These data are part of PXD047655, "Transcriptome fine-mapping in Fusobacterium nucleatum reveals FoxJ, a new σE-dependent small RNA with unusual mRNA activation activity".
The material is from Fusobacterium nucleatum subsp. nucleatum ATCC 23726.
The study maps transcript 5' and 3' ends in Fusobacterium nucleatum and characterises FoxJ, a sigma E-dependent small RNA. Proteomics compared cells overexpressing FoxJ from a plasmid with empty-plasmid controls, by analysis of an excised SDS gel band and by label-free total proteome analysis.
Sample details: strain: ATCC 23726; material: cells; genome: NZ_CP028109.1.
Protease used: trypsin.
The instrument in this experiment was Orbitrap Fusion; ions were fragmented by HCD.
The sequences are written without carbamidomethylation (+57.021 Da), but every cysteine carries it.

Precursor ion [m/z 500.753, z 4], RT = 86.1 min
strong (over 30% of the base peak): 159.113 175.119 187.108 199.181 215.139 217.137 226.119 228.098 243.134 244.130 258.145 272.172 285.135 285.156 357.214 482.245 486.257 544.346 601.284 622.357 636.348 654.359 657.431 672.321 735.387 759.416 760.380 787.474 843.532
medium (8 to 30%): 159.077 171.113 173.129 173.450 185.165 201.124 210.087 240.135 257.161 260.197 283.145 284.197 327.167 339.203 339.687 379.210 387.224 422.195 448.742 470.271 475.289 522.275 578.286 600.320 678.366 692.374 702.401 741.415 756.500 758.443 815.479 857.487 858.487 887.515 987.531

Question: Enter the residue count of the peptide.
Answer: The peptide has 17 residues.

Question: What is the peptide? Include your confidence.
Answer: DKIEDAEGVFHHFSIQK
Posterior probability: 99%

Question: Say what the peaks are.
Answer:
m/z 475.289: y4
m/z 622.357: y5 +F
m/z 759.416: y6 +H
m/z 448.742: y7²⁺ +H
m/z 522.275: y8²⁺ +F
m/z 600.320: y10²⁺ +GV
m/z 244.130: b2 +DK
m/z 357.214: b3 +I
m/z 486.257: b4 +E
m/z 601.284: b5 +D
m/z 672.321: b6 +A
m/z 257.161: y2-H2O
m/z 258.145: y2-NH3
m/z 226.119: b2-H2O
m/z 339.203: b3-H2O
m/z 422.195: int. FHH

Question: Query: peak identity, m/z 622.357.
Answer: Peak at m/z 622.357, assigned y5: the last 5 residues (FSIQK), charge 1+.

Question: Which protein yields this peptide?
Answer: CBS domain protein (HMPREF0397_0486, D5RBA1), residues 37 to 53.

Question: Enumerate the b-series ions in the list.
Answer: b2, b3, b4, b5 and b6.